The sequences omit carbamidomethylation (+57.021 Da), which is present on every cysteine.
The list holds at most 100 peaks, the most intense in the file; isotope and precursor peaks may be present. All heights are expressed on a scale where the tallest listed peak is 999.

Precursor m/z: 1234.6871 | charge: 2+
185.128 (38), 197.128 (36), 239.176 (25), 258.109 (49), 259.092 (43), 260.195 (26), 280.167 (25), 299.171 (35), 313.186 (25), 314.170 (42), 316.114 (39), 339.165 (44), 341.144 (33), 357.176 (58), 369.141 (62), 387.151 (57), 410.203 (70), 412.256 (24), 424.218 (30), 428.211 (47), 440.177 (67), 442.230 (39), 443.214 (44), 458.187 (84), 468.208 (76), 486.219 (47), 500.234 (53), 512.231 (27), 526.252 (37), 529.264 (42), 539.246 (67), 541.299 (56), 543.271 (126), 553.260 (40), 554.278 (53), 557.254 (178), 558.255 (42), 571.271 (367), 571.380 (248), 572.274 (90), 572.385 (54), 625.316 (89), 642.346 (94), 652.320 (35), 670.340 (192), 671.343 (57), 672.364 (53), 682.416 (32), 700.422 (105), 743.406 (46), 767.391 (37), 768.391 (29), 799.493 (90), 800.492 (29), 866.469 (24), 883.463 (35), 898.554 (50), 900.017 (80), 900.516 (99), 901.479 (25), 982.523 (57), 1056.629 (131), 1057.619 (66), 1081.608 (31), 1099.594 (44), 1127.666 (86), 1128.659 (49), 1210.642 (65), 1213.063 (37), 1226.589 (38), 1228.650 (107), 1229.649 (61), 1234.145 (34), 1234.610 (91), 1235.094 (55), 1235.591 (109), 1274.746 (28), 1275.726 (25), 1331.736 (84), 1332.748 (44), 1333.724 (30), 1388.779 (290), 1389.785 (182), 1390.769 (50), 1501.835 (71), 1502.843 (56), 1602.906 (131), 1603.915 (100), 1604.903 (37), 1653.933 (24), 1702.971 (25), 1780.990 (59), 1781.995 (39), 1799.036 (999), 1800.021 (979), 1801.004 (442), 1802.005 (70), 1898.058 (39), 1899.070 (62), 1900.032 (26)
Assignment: AIEEGAVPVTLGGFAGTVVEPTILK (99%)
Matched intensity: 49%
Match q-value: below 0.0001
Taxon: Bacillus atrophaeus
Peak assignments: 185.13 b2; 197.13 internal-VP; 258.11 internal-EGA; 259.09 internal-EE; 260.20 y2; 314.17 b3; 316.11 internal-EEG; 357.18 internal-EGAV; 387.15 internal-EEGA; 443.21 b4; 500.23 b5; 553.26 b6-H2O; 571.27 b6; 571.38 y5; 572.27 b6 isotope; 572.39 y5 isotope; 642.35 a7; 652.32 b7-H2O; 670.34 b7; 671.34 b7 isotope; 682.42 y6-H2O; 700.42 y6; 767.39 b8; 768.39 b8 isotope; 799.49 y7; 800.49 y7 isotope; 866.47 b9; 898.55 y8; 900.02 y18 2+; 900.52 y18 2+ isotope; 1056.63 y10; 1127.67 y11; 1274.75 y12; 1331.74 y13; 1332.75 y13 isotope; 1388.78 y14; 1389.79 y14 isotope; 1602.91 y16; 1603.92 y16 isotope; 1799.04 y18

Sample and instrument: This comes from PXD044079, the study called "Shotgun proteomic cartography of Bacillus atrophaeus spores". The biological material was derived from Bacillus atrophaeus ATCC 9372. Sample details: strain: ATCC 9372; material: spores; extract: SDS-PAGE single band, trypsin digest. Digestion protease: trypsin. Measurements were performed with Q Exactive HF as the instrument.